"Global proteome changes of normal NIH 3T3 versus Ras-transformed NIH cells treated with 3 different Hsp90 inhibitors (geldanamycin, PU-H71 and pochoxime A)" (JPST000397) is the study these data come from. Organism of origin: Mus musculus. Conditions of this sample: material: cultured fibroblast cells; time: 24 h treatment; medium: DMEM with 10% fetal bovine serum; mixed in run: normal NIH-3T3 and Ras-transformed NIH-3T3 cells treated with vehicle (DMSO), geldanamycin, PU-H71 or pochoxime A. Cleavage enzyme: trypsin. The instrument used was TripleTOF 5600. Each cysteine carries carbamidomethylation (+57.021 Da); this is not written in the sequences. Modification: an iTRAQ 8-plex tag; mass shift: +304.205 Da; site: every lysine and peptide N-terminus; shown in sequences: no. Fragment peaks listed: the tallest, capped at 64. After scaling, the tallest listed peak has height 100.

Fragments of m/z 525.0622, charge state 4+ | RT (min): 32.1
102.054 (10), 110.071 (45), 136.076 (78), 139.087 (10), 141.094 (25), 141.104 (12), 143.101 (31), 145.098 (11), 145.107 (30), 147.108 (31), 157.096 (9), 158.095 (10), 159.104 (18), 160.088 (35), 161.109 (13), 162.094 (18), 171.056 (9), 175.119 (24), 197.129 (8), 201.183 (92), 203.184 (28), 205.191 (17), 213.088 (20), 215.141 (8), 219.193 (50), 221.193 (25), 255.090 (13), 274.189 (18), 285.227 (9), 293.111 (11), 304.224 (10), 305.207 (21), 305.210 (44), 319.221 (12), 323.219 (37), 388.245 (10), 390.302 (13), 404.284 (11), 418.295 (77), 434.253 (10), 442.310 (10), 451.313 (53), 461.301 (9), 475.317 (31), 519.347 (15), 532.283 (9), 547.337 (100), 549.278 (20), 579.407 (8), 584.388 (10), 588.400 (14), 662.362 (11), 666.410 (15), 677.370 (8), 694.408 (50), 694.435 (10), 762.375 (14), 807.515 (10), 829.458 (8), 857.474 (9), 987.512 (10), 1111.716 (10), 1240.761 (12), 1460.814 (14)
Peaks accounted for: 451.313 y1 +K, 442.310 y2²⁺ +K, 1111.716 y4 +LD, 1240.761 y5 +E, 418.295 b1 +I, 547.337 b2 +E, 694.408 b3 +F, 857.474 b4 +Y, 390.302 a1, 519.347 a2, 666.410 a3, 102.054 Imm-E, 136.076 Imm-Y, 305.210 intact tag
Possible peptides: {"IEFYELDKK": 0.99}
Mods: only the fixed ones | Molecular formula: C77[13C]21H157N20[15N]3O26 | Explained intensity: 35% | Cleavages seen: 7 of 8 | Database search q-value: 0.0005 | Protein's organism: Mus musculus | Residues the ladder does not order: L6-D7